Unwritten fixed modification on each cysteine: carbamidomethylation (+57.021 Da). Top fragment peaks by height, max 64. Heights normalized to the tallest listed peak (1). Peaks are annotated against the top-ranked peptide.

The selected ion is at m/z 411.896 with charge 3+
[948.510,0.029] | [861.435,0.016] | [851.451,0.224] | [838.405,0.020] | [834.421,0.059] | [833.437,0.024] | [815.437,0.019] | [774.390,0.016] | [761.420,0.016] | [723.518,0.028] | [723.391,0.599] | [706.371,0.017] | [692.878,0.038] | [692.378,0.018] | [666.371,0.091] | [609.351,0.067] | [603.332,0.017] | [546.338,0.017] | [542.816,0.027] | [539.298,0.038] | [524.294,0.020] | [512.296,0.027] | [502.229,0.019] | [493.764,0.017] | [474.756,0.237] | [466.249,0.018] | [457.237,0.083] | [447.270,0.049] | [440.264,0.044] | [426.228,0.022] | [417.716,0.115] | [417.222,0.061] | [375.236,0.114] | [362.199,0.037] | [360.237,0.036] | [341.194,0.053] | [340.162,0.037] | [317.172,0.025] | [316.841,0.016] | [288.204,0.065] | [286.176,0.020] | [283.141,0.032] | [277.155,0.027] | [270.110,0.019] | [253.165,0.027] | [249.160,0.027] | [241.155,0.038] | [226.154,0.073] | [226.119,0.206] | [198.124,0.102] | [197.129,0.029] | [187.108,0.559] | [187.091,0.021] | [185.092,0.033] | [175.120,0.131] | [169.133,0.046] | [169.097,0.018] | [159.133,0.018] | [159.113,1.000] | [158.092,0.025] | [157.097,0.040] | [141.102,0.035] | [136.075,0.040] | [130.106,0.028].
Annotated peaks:
m/z 175.120: y_1 +R
m/z 288.204: y_2 +L
m/z 375.236: y_3 +S
m/z 512.296: y_4 +H
m/z 609.351: y_5 +P
m/z 666.371: y_6 +G
m/z 723.391: y_7 +G
m/z 362.199: y_7 2+
m/z 851.451: y_8 +Q
m/z 426.228: y_8 2+
m/z 948.510: y_9 +P
m/z 474.756: y_9 2+
m/z 316.841: y_9 3+
m/z 524.294: y_10 2+ +V
m/z 187.108: b_2 +SV
m/z 286.176: b_3 +V
m/z 158.092: y_1-NH3
m/z 706.371: y_7-NH3
m/z 833.437: y_8-H2O
m/z 834.421: y_8-NH3
m/z 417.222: y_8-H2O 2+
m/z 417.716: y_8-NH3 2+
m/z 169.097: b_2-H2O
m/z 159.113: a_2
m/z 169.133: int VP-CO
m/z 197.129: int VP
m/z 198.124: int PQ-CO
m/z 226.119: int PQ
m/z 283.141: int PQG
m/z 340.162: int PQGG
Rank 1: SVVPQGGPHSLR (almost certain)
Formula: C53H88N18O16; Theoretical neutral mass: 1232.6626 Da; Explained intensity: 80%; Bonds covered: 10 of 11; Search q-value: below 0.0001; Residues the ladder does not order: S1-V2

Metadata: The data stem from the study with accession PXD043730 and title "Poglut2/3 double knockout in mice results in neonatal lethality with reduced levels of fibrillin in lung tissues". Derived from Mus musculus. Proteolysis was carried out with trypsin. For these measurements the instrument was Q Exactive and fragmentation was done by HCD.